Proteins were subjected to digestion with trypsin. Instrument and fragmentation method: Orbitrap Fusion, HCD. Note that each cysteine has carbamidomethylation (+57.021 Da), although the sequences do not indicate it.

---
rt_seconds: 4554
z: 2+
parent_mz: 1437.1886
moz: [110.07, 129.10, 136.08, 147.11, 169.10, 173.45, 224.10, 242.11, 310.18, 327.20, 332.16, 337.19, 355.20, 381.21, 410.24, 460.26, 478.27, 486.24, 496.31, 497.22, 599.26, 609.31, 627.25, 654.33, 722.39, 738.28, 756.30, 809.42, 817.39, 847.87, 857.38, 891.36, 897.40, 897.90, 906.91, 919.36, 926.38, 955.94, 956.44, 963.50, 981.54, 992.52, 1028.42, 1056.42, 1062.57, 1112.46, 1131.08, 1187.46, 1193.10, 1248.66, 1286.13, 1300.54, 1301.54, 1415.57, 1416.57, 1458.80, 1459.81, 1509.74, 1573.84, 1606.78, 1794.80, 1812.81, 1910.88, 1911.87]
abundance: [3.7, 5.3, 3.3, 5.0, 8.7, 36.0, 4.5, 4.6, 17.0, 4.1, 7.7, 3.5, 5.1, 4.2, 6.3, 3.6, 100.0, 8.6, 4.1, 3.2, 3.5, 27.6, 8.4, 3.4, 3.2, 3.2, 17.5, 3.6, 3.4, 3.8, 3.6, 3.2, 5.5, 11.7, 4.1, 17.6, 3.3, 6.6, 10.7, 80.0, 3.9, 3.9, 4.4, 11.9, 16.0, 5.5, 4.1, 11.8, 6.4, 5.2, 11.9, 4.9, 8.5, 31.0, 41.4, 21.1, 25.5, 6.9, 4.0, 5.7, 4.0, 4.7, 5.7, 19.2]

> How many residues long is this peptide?
A total of 25 residues.

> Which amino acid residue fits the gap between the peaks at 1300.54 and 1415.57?
Spacing 115.03 -> aspartate (D), residue mass 115.03.

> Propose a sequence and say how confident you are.
TSDWHEYHMLDPISVVPGSIMPAYK, probability 99%

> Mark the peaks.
[(110.07, "Imm-H"), (129.10, "y1-H2O+"), (136.08, "Imm-Y"), (147.11, "y1+"), (169.10, "int. PA"), (224.10, "int. PGS-H2O"), (242.11, "int. PGS"), (310.18, "y2+"), (332.16, "int. PAY"), (355.20, "int. PGSI"), (381.21, "y3+"), (460.26, "y4-H2O+"), (478.27, "y4+"), (486.24, "int. PGSIM"), (496.31, "int. PISVV"), (497.22, "int. HMLD"), (599.26, "a5+"), (609.31, "y5+"), (627.25, "b5+"), (722.39, "y6+"), (738.28, "b6-H2O+"), (756.30, "b6+"), (809.42, "y7+"), (847.87, "b14-H2O++"), (891.36, "a7+"), (897.40, "b15-H2O++"), (897.90, "b15-H2O++ isotope"), (919.36, "b7+"), (955.94, "b16++"), (956.44, "b16++ isotope"), (963.50, "y9+"), (1028.42, "a8+"), (1056.42, "b8+"), (1062.57, "y10+"), (1187.46, "b9+"), (1248.66, "y12+"), (1300.54, "b10+"), (1415.57, "b11+"), (1416.57, "b11+ isotope"), (1458.80, "y14+"), (1459.81, "y14+ isotope"), (1573.84, "y15+"), (1910.88, "b16+")]

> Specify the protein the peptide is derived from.
Cbb3-type cytochrome c oxidase subunit CcoO (ccoO, A0AA86AN52, Sulfurospirillum multivorans), residues 113 to 137.

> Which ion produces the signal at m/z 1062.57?
The peak at m/z 1062.57 is assigned to y10+, which represents the last 10 residues (VPGSIMPAYK), charge 1+.